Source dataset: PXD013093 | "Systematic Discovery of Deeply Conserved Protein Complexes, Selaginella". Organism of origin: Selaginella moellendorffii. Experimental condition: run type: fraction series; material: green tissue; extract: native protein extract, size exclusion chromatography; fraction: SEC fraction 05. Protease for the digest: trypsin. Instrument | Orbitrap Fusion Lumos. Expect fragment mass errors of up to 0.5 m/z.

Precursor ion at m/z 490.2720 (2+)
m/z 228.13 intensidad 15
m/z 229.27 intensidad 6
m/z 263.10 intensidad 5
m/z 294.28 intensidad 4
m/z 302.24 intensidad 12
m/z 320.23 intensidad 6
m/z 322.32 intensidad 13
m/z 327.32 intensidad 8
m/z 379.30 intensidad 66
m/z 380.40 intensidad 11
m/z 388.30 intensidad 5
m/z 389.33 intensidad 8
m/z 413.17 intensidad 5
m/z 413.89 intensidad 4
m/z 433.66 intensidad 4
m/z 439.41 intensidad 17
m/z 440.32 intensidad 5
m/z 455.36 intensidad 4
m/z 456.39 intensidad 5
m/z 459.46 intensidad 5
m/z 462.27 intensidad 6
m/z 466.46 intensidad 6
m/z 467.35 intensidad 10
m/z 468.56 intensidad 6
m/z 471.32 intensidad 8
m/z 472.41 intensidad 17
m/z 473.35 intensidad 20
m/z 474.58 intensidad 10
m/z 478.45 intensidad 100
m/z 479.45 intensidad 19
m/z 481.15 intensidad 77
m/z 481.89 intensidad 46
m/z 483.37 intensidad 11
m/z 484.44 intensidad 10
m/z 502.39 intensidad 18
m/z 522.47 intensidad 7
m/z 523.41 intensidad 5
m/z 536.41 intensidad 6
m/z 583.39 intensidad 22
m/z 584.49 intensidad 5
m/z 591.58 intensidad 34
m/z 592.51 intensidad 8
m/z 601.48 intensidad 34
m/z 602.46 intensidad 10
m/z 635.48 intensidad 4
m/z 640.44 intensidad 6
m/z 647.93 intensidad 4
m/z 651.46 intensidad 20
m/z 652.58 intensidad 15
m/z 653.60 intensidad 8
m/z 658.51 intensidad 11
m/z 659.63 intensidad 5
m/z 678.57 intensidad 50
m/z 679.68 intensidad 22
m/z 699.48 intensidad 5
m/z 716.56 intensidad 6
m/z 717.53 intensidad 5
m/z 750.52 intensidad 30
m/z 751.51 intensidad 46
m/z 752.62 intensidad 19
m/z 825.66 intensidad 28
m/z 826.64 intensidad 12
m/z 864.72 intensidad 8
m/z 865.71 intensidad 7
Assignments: 322.32 [y_2 +FR], 379.30 [y_3 +G], 478.45 [y_4 +V], 591.58 [y_5 +L], 678.57 [y_6 +S], 825.66 [y_7 +F], 302.24 [b_3 +GPF], 389.33 [b_4 +S], 502.39 [b_5 +L], 601.48 [b_6 +V], 658.51 [b_7 +G], 583.39 [b_6-H2O], 640.44 [b_7-H2O], 481.15 [precursor-H2O++], 380.40 [y_3 iso1], 479.45 [y_4 iso1], 584.49 [b_6-H2O iso1], 592.51 [y_5 iso1], 602.46 [b_6 iso1], 659.63 [b_7 iso1], 679.68 [y_6 iso1], 826.64 [y_7 iso1]
Leading candidate: GPFSLVGFR, 99%
Modifications: none
Error: +0.8 ppm
Matched intensity: 56%
Precursor neutral mass: 978.529 Da